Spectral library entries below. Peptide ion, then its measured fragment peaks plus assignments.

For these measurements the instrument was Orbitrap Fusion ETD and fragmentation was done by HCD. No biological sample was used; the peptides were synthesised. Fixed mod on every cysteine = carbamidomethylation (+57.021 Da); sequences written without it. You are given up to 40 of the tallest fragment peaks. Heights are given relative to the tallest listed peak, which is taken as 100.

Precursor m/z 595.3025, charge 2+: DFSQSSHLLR
110.071 9 "Imm-H"
120.081 16 "Imm-F"
136.076 10
171.076 14
175.119 22 "y1"
182.044 46
199.071 16
216.097 12 "internal-SQ"
235.107 100 "a2"
244.164 9
246.042 12
263.069 59
263.102 39 "b2"
288.203 12 "y2"
350.132 8 "b3"
401.287 13 "y3"
408.194 14
411.734 9 "y7-H2O²⁺"
412.228 13 "y7-NH3²⁺"
418.229 11
437.730 11
464.254 29 "y8²⁺"
538.277 8
538.346 12 "y4"
554.773 10
563.778 22
564.288 8
581.290 10
586.291 8 "p-H2O²⁺"
586.789 12 "p-NH3²⁺"
625.379 26 "y5"
712.408 59 "y6"
728.360 22
751.386 8
823.449 10 "y7-NH3"
829.407 62
840.471 21 "y7"
910.468 12 "y8-NH3"
927.501 46 "y8"
928.483 79
Probability: 99%